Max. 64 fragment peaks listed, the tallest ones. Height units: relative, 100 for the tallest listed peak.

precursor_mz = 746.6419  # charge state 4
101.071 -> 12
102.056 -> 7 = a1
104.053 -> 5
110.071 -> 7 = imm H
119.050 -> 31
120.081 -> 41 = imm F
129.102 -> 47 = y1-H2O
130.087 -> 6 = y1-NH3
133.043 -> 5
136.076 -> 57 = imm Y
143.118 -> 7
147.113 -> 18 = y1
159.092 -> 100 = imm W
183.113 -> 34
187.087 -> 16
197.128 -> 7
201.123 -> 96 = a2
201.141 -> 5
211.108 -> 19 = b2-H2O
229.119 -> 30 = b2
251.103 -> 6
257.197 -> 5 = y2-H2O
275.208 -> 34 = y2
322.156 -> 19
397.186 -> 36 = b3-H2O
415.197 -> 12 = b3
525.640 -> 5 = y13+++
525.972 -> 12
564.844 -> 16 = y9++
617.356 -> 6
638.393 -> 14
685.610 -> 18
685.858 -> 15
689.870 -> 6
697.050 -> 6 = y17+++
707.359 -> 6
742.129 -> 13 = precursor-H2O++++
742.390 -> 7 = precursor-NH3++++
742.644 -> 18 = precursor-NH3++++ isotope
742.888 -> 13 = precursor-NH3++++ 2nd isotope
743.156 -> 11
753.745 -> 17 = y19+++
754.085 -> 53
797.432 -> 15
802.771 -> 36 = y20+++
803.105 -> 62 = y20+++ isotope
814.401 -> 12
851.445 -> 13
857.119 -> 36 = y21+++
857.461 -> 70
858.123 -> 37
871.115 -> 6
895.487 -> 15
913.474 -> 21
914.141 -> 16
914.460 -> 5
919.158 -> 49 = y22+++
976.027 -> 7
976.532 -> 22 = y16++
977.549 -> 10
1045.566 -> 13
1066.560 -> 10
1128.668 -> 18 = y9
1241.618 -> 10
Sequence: EVWYFGLHYVDNKGFPTWLKLDKK
Assignment confidence: good
Modifications: none; Elemental formula: C146H207N33O35; Precursor error: -1.6 ppm; Explained intensity: 60%; Cleavages seen: 10 of 23; Protein match: Ezrin (EZR, P15311); Location: 41-64; Order not fixed by the main ion series: E1-V2, G6-L7, Y9-D11, N12-F15, P16-D22

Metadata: Sampled organism(s): Homo sapiens. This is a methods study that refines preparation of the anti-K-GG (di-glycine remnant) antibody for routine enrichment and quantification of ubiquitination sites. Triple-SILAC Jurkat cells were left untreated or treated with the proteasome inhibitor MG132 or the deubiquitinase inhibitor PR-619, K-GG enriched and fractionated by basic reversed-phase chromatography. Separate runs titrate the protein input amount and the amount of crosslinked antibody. Sample details: extract: K-GG peptide immunoprecipitation; treatment: none. The enzyme used for digestion was trypsin. The spectra were recorded with HCD fragmentation.